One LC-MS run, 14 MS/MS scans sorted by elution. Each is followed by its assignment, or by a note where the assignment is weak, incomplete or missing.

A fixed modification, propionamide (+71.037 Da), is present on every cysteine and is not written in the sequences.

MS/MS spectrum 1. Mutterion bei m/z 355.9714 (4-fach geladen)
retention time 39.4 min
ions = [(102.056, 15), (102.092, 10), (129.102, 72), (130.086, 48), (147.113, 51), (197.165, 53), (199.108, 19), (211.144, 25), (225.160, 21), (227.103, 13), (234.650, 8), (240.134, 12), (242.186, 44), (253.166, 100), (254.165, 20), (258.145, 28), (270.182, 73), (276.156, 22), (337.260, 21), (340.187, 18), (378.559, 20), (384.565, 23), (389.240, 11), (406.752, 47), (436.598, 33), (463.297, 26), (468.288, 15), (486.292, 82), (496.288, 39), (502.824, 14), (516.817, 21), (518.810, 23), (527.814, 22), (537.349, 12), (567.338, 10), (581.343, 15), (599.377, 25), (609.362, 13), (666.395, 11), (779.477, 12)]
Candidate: LRPELVRPALEK
Estimated confidence: 98%
Molecular formula: C64H113N19O17
Monoisotopic mass: 1419.8562 Da
Order not shown by the fragments: V6-A9
Annotation: b2-17 = 253.166; y1-18 = 129.102; y1 = 147.113; y1-17 = 130.086; y7(2+) = 406.752; b4 = 496.288; y11(3+) = 436.598; y2-18 = 258.145; y8(2+) = 463.297; y10(3+) = 384.565; y9-18(2+) = 518.810; y2 = 276.156; y9(2+) = 527.814; b9(2+) = 516.817; PE-28 internal = 199.108; PEL internal = 340.187; Imm-E = 102.056; b5 = 609.362; PE internal = 227.103; b4-17(2+) = 240.134; y3 = 389.240; y10-18(2+) = 567.338

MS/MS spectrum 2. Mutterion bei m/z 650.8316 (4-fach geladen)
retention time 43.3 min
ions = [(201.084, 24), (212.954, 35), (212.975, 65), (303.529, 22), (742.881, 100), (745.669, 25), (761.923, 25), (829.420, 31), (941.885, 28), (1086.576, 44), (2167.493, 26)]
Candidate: IRDMIAEASQPATEPSKEDAALQK isolated at M+1
Estimated confidence: 60%
Annotation: y14(2+) = 742.881; y10 = 1086.576; b7 = 829.420

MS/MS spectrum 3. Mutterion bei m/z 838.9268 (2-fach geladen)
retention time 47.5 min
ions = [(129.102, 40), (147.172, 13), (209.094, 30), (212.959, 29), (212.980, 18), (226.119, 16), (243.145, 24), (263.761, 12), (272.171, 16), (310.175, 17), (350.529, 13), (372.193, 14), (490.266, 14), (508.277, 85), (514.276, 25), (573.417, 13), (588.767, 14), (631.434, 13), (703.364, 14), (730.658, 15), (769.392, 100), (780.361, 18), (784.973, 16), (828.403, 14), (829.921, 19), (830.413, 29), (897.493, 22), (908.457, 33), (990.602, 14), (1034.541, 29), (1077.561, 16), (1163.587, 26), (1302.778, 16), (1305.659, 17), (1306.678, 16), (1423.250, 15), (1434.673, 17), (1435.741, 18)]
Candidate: AAESGVQHKPSAPQGGR
Estimated confidence: 90%
Molecular formula: C69H113N25O24
Monoisotopic mass: 1675.8390 Da
Order not shown by the fragments: A1-E3, S4-Q7, P10-A12, P13-R17
Annotation: y8 = 769.392; b9 = 908.457; p-17(2+) = 830.413; y10 = 1034.541; b12 = 1163.587; y5 = 514.276; y9 = 897.493; p-18(2+) = 829.921; b8 = 780.361; y14(2+) = 703.364

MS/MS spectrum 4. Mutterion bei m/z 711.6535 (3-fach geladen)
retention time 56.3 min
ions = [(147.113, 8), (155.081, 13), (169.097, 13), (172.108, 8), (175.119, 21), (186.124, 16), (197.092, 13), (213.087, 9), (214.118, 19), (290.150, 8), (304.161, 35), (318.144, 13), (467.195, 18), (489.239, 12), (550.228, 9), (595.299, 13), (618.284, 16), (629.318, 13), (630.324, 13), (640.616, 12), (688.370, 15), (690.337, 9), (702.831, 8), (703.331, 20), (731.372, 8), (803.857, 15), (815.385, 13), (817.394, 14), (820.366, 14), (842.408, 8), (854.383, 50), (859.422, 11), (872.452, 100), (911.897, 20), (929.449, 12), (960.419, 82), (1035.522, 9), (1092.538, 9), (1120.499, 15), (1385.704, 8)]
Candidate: VNPDTGYINYDQLEENAR with a sodium ion in place of a proton (+21.982 Da); the site is not settled
Estimated confidence: 90%
Annotation: y16(2+) = 960.419; y14(2+) = 854.383; y1 = 175.119; y15(2+) = 911.897; b2 = 214.118; a2 = 186.124; y5 = 618.284; b10-17 = 1120.499; y13(2+) = 803.857; b2-17 = 197.092; y16(3+) = 640.616; y4 = 489.239; y7 = 859.422; PD internal = 213.087; b8-18 = 842.408; y6 = 731.372

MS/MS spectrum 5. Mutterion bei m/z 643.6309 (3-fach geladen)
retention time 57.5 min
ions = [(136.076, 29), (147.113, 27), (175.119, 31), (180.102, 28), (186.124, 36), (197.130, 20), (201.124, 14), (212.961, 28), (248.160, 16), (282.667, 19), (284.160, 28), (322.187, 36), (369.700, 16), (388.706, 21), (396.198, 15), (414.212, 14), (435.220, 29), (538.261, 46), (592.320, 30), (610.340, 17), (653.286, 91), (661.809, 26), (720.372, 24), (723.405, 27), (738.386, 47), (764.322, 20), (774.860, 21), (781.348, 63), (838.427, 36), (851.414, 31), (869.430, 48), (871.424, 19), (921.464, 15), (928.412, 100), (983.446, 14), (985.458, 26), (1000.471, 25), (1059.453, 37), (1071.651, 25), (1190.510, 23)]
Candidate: EQRPVQMMFQDSEFR isolated at M+1
Estimated confidence: 99%
Molecular formula: C82H126N24O26S2
Monoisotopic mass: 1926.8717 Da
Order not shown by the fragments: E1-R3, P4-V5, S12-E13
Annotation: y7 = 928.412; y5 = 653.286; y6 = 781.348; b7 = 869.430; b6 = 738.386; y4 = 538.261; y8 = 1059.453; y2 = 322.187; y1 = 175.119; b7-18 = 851.414; b5-18 = 592.320; b7(2+) = 435.220; b8 = 1000.471; b6-18 = 720.372; y9 = 1190.510; PV internal = 197.130; y6-17 = 764.322; b5 = 610.340; b6(2+) = 369.700; b3-18 = 396.198; b3 = 414.212; b8-17 = 983.446

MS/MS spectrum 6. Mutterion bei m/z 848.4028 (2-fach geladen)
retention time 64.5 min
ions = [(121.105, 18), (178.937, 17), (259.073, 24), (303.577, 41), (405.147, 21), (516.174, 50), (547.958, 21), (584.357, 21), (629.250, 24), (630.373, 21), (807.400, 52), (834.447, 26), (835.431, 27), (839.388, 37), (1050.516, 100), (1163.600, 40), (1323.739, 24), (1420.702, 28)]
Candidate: QM[Oxidation]EQISQFLQ[Deamidated]AAER
Estimated confidence: 40%
Other candidates: QM[Oxidation]EQISQ[Deamidated]FLQAAER (40%)
Positional isomers that this scan does not fully resolve.
Annotation for the first candidate: y9 = 1050.516; b4-17 = 516.174; y10 = 1163.600; p-18(2+) = 839.388; y12 = 1420.702; y7 = 835.431; b5-17 = 629.250; b2-17 = 259.073; b3 = 405.147

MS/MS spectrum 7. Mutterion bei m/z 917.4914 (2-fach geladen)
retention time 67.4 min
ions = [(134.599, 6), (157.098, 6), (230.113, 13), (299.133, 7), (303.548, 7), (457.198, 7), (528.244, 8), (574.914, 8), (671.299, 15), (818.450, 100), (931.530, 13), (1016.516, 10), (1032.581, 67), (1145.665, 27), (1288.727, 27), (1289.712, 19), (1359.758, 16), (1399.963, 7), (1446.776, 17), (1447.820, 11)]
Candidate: SATQSAE[Methyl]ITIPVTFQAR
Estimated confidence: 40%
Annotation: y7 = 818.450; y9 = 1032.581; y10 = 1145.665; y11 = 1288.727; y13 = 1446.776; y12 = 1359.758; b7-18 = 671.299; y8 = 931.530; TQ internal = 230.113; b10 = 1016.516; b6-18 = 528.244; b5-18 = 457.198

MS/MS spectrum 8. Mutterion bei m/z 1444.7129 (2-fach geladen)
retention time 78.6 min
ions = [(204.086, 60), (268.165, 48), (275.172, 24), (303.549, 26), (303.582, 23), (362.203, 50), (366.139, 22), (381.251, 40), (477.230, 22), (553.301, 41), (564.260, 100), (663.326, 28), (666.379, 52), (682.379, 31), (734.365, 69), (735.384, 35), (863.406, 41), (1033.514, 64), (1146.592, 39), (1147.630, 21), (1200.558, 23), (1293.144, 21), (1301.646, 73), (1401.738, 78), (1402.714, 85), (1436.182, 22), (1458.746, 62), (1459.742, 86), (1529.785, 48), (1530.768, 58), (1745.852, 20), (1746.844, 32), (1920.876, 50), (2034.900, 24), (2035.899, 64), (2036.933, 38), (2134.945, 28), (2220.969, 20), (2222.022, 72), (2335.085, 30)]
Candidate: VGEPGLLSVDCSEAGPGTLGLEAVSDSGAK isolated at M+2
Estimated confidence: 99%
Molecular formula: C121H200N32O47S
Monoisotopic mass: 2885.3964 Da
Order not shown by the fragments: V1-L6, S8-V9, D10-C11, S12-E13, P16-T18, G20-L21, G28-K30
Annotation: y6 = 564.260; y16 isotope = 1459.742; y15 = 1401.738; y8 = 734.365; y21 isotope = 2035.899; y11 = 1033.514; y16 = 1458.746; b7 = 666.379; y4 = 362.203; PGL internal = 268.165; y17 = 1529.785; y9 = 863.406; b6 = 553.301; PGLL internal = 381.251; y12 = 1146.592; y19 isotope = 1746.844; y7 = 663.326; y3 = 275.172; y21 = 2034.900; y5 = 477.230; y19 = 1745.852

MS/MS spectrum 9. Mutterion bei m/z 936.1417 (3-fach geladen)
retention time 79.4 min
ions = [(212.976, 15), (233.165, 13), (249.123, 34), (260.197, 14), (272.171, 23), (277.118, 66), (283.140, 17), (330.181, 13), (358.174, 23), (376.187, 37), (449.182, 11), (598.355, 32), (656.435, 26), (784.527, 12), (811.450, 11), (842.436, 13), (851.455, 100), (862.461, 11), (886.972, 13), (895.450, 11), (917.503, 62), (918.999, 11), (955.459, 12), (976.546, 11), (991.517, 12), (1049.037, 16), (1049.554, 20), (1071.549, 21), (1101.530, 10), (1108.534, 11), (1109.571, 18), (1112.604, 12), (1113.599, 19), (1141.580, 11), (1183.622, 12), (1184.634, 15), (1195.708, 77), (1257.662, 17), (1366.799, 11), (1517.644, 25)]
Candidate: EFVFWDM[Oxidation]PDAGQGLPAQDKPLSVLK isolated at M+2
Estimated confidence: 80%
Other candidates: EFVFW[Oxidation]DMPDAGQGLPAQDKPLSVLK isolated at M+2 (10%)
Positional isomers that this scan does not fully resolve.
Annotation for the first candidate: y11 = 1195.708; b2 = 277.118; y18(2+) = 917.503; b3 = 376.187; a2 = 249.123; y11(2+) = 598.355; y6 = 656.435; b3-18 = 358.174; y2 = 260.197; y7 = 784.527; y21(2+) = 1141.580; FWD internal = 449.182

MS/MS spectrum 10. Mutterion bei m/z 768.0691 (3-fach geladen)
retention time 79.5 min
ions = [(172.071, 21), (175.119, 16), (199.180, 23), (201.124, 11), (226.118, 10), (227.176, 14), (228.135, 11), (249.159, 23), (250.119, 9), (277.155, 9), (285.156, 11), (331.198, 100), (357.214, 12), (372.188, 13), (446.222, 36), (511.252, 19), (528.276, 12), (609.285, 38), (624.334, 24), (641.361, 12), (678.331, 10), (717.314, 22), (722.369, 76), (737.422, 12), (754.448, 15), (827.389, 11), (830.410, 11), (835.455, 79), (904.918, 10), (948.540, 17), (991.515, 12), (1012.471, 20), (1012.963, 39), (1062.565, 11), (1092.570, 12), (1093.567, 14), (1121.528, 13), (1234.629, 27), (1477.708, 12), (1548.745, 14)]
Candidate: GNISGVLIAGGEN[Deamidated]GNIILYDPSK
Estimated confidence: 95%
Molecular formula: C101H164N26O35
Monoisotopic mass: 2301.1852 Da
Order not shown by the fragments: G1-N2, G5-V6, G10-E12, N13-N15, P21-K23
Annotation: y3 = 331.198; y7 = 835.455; y6 = 722.369; y5 = 609.285; y4 = 446.222; y11 = 1234.629; b7-17 = 624.334; LY-28 internal = 249.159; LI-28 internal = 199.180; b2 = 172.071; b6-17 = 511.252; y8 = 948.540; b8 = 754.448; LI internal = 227.176; y15 = 1548.745; b4 = 372.188; ISGV internal = 357.214; b8-17 = 737.422; b6 = 528.276; b7 = 641.361; y14 = 1477.708; IS internal = 201.124; b3 = 285.156; NI internal = 228.135; LY internal = 277.155

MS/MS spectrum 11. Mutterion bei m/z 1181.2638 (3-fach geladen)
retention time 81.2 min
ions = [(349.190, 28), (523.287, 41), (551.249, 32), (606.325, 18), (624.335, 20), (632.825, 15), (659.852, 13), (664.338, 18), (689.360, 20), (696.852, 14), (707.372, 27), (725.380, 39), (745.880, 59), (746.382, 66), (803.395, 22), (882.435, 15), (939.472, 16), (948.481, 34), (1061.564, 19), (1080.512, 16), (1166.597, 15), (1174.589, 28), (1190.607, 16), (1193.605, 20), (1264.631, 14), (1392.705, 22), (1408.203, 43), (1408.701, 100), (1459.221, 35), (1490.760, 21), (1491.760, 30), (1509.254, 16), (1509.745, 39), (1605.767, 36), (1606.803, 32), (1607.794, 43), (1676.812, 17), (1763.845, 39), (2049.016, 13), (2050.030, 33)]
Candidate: VWSLTSSSSRQANVKPFSSDIM[Oxidation]NGTRPATGSTR
Estimated confidence: 25%
Annotation: b19 = 2050.030; y7 = 689.360; y12 = 1264.631

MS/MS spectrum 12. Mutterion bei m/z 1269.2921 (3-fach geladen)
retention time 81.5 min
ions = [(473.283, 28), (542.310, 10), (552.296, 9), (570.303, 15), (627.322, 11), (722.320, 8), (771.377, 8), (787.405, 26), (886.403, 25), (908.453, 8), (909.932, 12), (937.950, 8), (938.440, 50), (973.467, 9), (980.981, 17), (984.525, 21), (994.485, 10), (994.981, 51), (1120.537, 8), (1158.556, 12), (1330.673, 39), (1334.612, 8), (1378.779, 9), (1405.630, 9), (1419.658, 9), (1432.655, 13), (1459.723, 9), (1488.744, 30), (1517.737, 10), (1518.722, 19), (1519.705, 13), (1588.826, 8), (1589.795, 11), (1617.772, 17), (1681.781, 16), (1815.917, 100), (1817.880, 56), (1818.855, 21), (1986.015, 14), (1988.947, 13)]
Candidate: AFITHGGSN[Deamidated]GVYEAIYHGIPMVGTPLFADQADNIAR isolated at M+2
Estimated confidence: 90%
Molecular formula: C171H255N45O52S
Monoisotopic mass: 3802.8413 Da
Order not shown by the fragments: A1-H5, G7-S8, G10-E13, P20-V22, G23-T24, P25-L26, A28-D29, Q30-D32, N33-R36
Annotation: y17 = 1815.917; b19(2+) = 994.981; b18(2+) = 938.440; y12 = 1330.673; y14 = 1488.744; y4 = 473.283; y7 = 787.405; b9 = 886.403; b17 = 1818.855; b15 = 1518.722; y31(2+) = 1617.772; b16 = 1681.781; b5 = 570.303; y19 = 1986.015; b19 = 1988.947; b22(2+) = 1158.556; b17(2+) = 909.932; b6 = 627.322; a5 = 542.310; b5-18 = 552.296; y27(2+) = 1459.723; b14 = 1405.630; y9 = 973.467; y17(2+) = 908.453; b8 = 771.377; y10 = 1120.537; b13 = 1334.612

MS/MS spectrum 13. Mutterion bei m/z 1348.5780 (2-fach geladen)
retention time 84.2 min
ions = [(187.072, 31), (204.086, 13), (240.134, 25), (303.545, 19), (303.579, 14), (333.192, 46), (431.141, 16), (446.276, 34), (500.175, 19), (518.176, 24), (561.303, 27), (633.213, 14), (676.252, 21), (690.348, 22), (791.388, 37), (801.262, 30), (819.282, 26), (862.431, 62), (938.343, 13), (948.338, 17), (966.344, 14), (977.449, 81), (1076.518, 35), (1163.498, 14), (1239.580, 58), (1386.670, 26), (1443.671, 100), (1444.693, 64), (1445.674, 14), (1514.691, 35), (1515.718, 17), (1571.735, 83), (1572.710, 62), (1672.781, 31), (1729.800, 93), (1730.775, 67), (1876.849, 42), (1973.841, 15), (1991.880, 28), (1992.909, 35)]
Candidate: GEEDSWDFGTGAGFYVDATEDLWK isolated at M+1
Estimated confidence: 99%
Molecular formula: C122H163N27O43
Monoisotopic mass: 2694.1398 Da
Order not shown by the fragments: G1-E2, E3-D4, W23-K24
Annotation: y12 = 1443.671; y16 = 1729.800; y14 = 1571.735; y8 = 977.449; y7 = 862.431; y10 = 1239.580; y2 = 333.192; y17 = 1876.849; y6 = 791.388; y13 = 1514.691; y9 = 1076.518; y3 = 446.276; b2 = 187.072; y15 = 1672.781; b7-18 = 801.262; y18 = 1991.880; y4 = 561.303; y11 = 1386.670; b7 = 819.282; b5 = 518.176; y5 = 690.348; b8-18 = 948.338; b4 = 431.141; b8 = 966.344

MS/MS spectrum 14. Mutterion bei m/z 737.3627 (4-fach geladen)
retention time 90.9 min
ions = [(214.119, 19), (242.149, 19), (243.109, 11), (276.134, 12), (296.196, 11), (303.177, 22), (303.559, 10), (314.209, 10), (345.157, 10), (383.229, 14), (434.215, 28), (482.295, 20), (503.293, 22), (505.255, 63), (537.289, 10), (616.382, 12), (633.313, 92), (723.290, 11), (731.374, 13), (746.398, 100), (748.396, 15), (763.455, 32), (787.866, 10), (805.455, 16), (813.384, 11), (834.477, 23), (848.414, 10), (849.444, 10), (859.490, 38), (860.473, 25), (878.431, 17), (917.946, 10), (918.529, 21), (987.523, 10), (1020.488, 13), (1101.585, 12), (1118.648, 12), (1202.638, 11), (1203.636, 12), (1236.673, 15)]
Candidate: SLLSVFEEDAGTLTDYTNQLLQAMQR isolated at M+3
Estimated confidence: 75%
Other candidates: SLLSVFEEDAGTLTDYTN[Deamidated]QLLQAMQR isolated at M+2 (10%)
The extra dalton could be deamidation or an isotope peak.
Annotation for the first candidate: y6 = 746.398; y5 = 633.313; y4 = 505.255; y7 = 859.490; y3 = 434.215; y2 = 303.177; b5-18 = 482.295; QL internal = 242.149; b4-18 = 383.229; b9 = 1020.488; y9 = 1101.585; y10 isotope = 1203.636; b3-18 = 296.196; NQ internal = 243.109; y10 = 1202.638; b3 = 314.209

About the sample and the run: The sample was sourced from Bos taurus. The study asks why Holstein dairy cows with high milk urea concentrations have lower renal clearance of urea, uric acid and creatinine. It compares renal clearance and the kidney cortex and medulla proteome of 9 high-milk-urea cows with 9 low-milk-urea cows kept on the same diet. Experimental condition: strain: German Holstein; material: kidney cortex and medulla; medium: total mixed ration, 15% crude protein. The peptides come from proteins digested with trypsin. Tandem mass spectra were obtained on Q Exactive HF.